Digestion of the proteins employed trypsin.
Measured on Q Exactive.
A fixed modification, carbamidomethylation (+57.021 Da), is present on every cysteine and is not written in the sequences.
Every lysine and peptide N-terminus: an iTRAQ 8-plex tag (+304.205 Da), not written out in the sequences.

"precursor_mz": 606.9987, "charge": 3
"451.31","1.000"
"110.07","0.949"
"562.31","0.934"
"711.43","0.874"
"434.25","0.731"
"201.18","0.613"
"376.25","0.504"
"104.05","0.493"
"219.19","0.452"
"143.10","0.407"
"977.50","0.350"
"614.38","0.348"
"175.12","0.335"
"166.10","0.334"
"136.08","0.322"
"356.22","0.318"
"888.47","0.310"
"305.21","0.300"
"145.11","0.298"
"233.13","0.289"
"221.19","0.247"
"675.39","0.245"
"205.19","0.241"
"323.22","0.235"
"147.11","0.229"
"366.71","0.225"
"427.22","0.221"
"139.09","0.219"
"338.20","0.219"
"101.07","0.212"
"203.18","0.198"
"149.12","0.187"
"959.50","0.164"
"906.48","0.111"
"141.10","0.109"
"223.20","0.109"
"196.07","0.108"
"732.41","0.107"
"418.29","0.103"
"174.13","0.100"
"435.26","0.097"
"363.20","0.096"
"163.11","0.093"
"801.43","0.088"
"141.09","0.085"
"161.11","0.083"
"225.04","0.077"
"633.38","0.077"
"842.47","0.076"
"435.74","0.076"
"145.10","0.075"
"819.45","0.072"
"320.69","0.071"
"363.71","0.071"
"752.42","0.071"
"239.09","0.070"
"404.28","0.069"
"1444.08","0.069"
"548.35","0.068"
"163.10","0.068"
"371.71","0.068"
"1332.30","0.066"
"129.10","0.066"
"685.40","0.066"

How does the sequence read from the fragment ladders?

A precursor at m/z 606.9987 with charge 3+ means a neutral mass of 1817.974 Da.

The y ladder begins at 19.018 (water plus a proton) and is read from the C-terminus:
y1 451.31: +432.29 = K(+304.21)
y2 614.38: +163.07 = Y
y3 711.43: +97.05 = P
y4 842.47: +131.04 = M
Difference between MH+ and the last y ion: 976.51 = a gap of unknown composition

The b ladder begins at 1.007 (a proton) and is read from the N-terminus:
b1 434.25: +433.24 = E with the terminal +304.21
b2 562.31: +128.06 = Q
b3 675.39: +113.08 = L/I
b4 732.41: +57.02 = G
b5 819.45: +87.04 = S
b6 906.48: +87.03 = S
b7 977.50: +71.02 = A

Match = EQIGSSAMPYK, mass (calc.) = 1817.981 Da. Caveat: nothing in these steps tells L from I.

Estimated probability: 0.99
Matched peaks: 451.31: y(1) | 562.31: b(2) | 711.43: y(3) | 434.25: b(1) | 104.05: imm(M) | 977.50: b(7) | 614.38: y(2) | 136.08: imm(Y) | 356.22: y(3)(2+) | 888.47: b(6)-H2O | 305.21: whole tag | 675.39: b(3) | 101.07: imm(Q) | 959.50: b(7)-H2O | 906.48: b(6) | 732.41: b(4) | 801.43: b(5)-H2O | 842.47: y(4) | 819.45: b(5)